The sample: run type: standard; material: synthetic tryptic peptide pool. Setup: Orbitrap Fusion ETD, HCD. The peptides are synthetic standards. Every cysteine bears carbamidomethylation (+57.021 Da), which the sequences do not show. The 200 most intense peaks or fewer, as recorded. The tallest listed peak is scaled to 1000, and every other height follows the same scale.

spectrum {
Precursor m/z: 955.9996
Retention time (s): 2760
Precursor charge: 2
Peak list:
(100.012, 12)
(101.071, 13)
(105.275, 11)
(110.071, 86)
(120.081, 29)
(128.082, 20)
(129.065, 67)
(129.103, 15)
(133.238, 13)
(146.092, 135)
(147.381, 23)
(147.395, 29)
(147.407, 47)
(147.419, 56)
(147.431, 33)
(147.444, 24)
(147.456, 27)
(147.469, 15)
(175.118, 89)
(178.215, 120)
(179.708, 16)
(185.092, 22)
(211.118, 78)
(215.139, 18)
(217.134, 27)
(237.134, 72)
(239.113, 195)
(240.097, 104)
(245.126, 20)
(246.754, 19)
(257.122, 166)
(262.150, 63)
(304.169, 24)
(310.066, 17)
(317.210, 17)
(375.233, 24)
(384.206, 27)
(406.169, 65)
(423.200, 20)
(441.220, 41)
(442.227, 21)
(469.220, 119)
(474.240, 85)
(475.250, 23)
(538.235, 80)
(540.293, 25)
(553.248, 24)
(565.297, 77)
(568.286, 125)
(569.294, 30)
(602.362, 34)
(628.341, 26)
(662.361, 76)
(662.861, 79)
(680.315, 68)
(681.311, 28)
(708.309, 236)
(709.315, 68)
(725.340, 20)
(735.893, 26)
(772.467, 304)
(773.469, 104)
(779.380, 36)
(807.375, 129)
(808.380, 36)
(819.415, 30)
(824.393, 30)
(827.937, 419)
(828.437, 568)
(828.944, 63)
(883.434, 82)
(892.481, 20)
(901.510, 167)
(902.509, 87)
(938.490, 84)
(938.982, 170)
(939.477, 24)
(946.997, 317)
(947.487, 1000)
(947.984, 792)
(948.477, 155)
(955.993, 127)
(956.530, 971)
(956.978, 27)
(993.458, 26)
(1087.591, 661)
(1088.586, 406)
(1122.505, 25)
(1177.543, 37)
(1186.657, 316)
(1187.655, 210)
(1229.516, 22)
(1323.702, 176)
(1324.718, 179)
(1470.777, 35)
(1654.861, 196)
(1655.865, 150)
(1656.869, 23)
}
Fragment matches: 175.118 (y1 +R) | 262.150 (y2 +S) | 375.233 (y3 +I) | 602.362 (y5 +NL) | 772.467 (y7 +GL) | 901.510 (y8 +E) | 1087.591 (y9 +W) | 1186.657 (y10 +V) | 1323.702 (y11 +H) | 662.361 (y11^2) | 1470.777 (y12 +F) | 735.893 (y12^2) | 1654.861 (y14 +PS) | 827.937 (y14^2) | 257.122 (b2 +QQ) | 725.340 (b6) | 824.393 (b7 +V) | 245.126 (y2-NH3) | 819.415 (y14-NH3^2) | 239.113 (b2-H2O) | 240.097 (b2-NH3) | 423.200 (b4-H2O) | 708.309 (b6-NH3) | 807.375 (b7-NH3) | 993.458 (b8-NH3) | 1122.505 (b9-NH3) | 101.071 (a1) | 946.997 (parent-H2O^2) | 947.487 (parent-NH3^2) | 955.993 (parent^2) | 185.092 (int. PS) | 237.134 (int. HV) | 384.206 (int. FHV) | 469.220 (int. PSFH) | 568.286 (int. PSFHV) | 110.071 (immonium H) | 120.081 (immonium F) | 569.294 (int. PSFHV 13C) | 662.861 (y11^2 13C) | 709.315 (b6-NH3 13C) | 773.469 (y7 13C) | 808.380 (b7-NH3 13C) | 828.437 (y14^2 13C) | 828.944 (y14^2 13C2) | 902.509 (y8 13C) | 947.984 (parent-NH3^2 13C) | 948.477 (parent-NH3^2 13C2) | 1088.586 (y9 13C) | 1187.655 (y10 13C) | 1324.718 (y11 13C) | 1655.865 (y14 13C) | 1656.869 (y14 13C2)
Plausible peptides:
1) QQPSFHVWEGLNLISR - 0.99
Elemental formula: C87H131N25O24 | Monoisotopic mass: 1909.9799 Da | Mass error: +2.5 ppm | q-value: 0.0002 | Measured neutral mass: 1909.985 Da | Order not shown by the fragments: P3-S4, G10-L11, N12-L13